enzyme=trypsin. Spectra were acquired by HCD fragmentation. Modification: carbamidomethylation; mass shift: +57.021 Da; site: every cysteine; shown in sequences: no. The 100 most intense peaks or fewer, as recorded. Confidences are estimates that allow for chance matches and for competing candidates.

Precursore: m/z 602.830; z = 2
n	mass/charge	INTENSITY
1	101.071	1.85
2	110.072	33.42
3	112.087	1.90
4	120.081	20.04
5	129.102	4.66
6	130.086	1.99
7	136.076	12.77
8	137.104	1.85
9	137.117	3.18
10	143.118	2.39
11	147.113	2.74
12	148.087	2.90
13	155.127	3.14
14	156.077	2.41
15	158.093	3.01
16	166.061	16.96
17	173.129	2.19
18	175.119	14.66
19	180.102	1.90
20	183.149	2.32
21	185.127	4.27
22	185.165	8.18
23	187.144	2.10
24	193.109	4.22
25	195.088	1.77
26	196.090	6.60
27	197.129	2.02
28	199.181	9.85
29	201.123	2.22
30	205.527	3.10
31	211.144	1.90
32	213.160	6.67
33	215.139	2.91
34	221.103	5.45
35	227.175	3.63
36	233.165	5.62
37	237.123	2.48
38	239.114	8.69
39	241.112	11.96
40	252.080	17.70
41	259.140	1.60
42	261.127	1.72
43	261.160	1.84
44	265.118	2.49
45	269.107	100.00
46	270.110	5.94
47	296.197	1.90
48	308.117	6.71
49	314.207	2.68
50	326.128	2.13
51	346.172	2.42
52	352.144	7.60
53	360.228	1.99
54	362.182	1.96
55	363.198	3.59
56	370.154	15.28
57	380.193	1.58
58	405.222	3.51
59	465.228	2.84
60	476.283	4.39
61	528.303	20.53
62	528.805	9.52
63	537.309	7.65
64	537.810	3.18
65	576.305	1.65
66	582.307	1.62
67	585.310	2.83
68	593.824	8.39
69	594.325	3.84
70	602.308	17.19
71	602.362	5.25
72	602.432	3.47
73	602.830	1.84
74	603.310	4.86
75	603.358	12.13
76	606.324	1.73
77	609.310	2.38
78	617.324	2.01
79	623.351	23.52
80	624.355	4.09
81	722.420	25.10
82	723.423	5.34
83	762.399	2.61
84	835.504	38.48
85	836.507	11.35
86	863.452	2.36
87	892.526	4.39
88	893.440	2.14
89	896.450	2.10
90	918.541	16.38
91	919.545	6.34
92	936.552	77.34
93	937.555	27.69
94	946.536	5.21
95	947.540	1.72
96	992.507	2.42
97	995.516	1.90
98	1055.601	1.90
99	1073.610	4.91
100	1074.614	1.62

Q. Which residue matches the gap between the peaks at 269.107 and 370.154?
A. The gap is 101.047, which matches threonine (T), residue mass 101.048.

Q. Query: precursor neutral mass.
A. A neutral mass of 1203.645 Da follows from (m/z − 1.00728) × 2.

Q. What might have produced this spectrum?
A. MHTLVFLSTR
Confidence: 0.99

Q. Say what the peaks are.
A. 110.072 [immonium H], 112.087 [immonium R-17], 120.081 [immonium F], 158.093 [y1-17], 173.129 [LS-28 internal], 175.119 [y1], 185.165 [LV-28 internal], 187.144 [TL-28 internal], 197.129 [TL-18 internal], 201.123 [LS internal], 213.160 [LV internal], 215.139 [TL internal], 221.103 [HT-18 internal], 233.165 [FL-28 internal], 239.114 [HT internal], 241.112 [a2], 259.140 [y2-17], 261.160 [FL internal], 269.107 [b2], 270.110 [b2 iso1], 296.197 [TLV-18 internal], 314.207 [TLV internal], 346.172 [y3-17], 352.144 [b3-18], 360.228 [LVF internal], 363.198 [y3], 370.154 [b3], 465.228 [b4-18], 476.283 [y4], 528.303 [y9-18^2], 528.805 [y9-18^2 iso1], 537.309 [y9^2], 537.810 [y9^2 iso1], 582.307 [b5], 593.824 [prec-18^2], 594.325 [prec-18^2 iso1], 602.830 [prec^2], 606.324 [y5-17], 623.351 [y5], 624.355 [y5 iso1], 722.420 [y6], 723.423 [y6 iso1], 835.504 [y7], 836.507 [y7 iso1], 918.541 [y8-18], 919.545 [y8-18 iso1], 936.552 [y8], 937.555 [y8 iso1], 1055.601 [y9-18], 1073.610 [y9], 1074.614 [y9 iso1]

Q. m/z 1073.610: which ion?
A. The peak at m/z 1073.610 comes from y9, that is, the last 9 residues (HTLVFLSTR), charge 1+.

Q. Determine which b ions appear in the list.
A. b2, b3 and b5.

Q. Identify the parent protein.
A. Leucine-rich repeat-containing protein 14 (LRRC14, Q15048), residues 1 to 10.